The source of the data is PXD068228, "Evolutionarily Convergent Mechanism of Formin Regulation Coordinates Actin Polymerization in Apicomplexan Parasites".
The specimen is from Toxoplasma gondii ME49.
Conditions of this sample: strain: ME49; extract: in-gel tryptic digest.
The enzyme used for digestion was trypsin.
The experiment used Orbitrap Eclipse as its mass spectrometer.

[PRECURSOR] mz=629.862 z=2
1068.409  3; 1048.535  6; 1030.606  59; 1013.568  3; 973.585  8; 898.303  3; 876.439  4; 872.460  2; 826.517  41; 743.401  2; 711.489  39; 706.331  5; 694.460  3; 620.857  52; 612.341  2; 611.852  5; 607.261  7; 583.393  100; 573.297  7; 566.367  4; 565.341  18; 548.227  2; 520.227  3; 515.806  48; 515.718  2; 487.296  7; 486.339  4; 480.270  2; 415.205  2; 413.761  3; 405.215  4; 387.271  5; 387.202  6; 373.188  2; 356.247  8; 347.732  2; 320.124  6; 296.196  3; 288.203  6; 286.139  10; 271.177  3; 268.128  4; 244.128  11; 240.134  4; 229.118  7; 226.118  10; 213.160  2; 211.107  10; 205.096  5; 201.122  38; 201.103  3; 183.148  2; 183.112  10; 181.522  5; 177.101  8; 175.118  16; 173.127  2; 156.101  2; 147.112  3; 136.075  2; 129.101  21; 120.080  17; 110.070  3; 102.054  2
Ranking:
#1 EVGFDKPVVLR - confident, 99%
Elemental formula: C58H95N15O16
Calculated monoisotopic mass: 1257.7081 Da
Bond coverage: 10 of 10
Neutral mass: 1257.709 Da
Stretches of unproven order: none
Fragment matches: 102.054 [a1+] | 120.080 [Imm-F] | 175.118 [y1+] | 177.101 [int(GF-CO)] | 201.122 [a2+] | 205.096 [int(GF)] | 211.107 [b2-H2O+] | 213.160 [int(VL)] | 229.118 [b2+] | 244.128 [int(DK)] | 268.128 [b3-H2O+] | 271.177 [y2-NH3+] | 286.139 [b3+] | 288.203 [y2+] | 296.196 [int(PVV)] | 320.124 [int(GFD)] | 347.732 [y6-NH3++] | 356.247 [y6++] | 387.271 [y3+] | 413.761 [y7++] | 486.339 [y4+] | 487.296 [y8++] | 515.806 [y9++] | 565.341 [y10++] | 566.367 [y5-NH3+] | 583.393 [y5+] | 620.857 [p-H2O++] | 694.460 [y6-NH3+] | 711.489 [y6+] | 826.517 [y7+] | 872.460 [b8+] | 973.585 [y8+] | 1013.568 [y9-NH3+] | 1030.606 [y9+]